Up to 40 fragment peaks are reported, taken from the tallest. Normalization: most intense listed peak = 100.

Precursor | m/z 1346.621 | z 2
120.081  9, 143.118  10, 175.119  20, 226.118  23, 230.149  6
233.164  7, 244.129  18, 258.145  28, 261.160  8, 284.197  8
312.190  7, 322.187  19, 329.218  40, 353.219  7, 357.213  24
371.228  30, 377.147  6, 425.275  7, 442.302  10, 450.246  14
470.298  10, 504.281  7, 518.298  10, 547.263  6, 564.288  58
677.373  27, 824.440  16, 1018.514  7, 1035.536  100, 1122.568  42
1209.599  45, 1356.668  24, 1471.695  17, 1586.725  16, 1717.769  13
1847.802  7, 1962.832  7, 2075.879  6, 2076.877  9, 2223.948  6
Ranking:
#1 VSGILFNDEMDDFSSPNFINQFR, 99%
PTMs: none
Calculated mass: 2691.2275 Da
Explained intensity: 90%
From protein: Glutathione hydrolase 1 proenzyme (Ggt1, Q60928)
Position in protein: 411-433
Organism: Mus musculus
Observed mass: 2691.227 Da
Residues whose order the peaks leave open: V1-G3, N7-E9, P16-N17
Marked peaks: 120.081 -> Imm-F, 175.119 -> y1, 226.118 -> b3-H2O, 233.164 -> internal LF-CO, 244.129 -> b3, 258.145 -> internal SGI, 261.160 -> internal LF, 284.197 -> internal GIL, 322.187 -> y2, 329.218 -> a4, 357.213 -> b4, 371.228 -> internal SGIL, 377.147 -> internal FND, 442.302 -> a5, 450.246 -> y3, 470.298 -> b5, 547.263 -> y4-NH3, 564.288 -> y4, 677.373 -> y5, 824.440 -> y6, 1018.514 -> y8-NH3, 1035.536 -> y8, 1122.568 -> y9, 1209.599 -> y10, 1356.668 -> y11, 1471.695 -> y12, 1586.725 -> y13, 1717.769 -> y14, 2075.879 -> y17, 2076.877 -> y17 isotope

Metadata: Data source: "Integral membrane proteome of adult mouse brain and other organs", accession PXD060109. Material from Mus musculus was analysed. Cleavage enzyme: trypsin.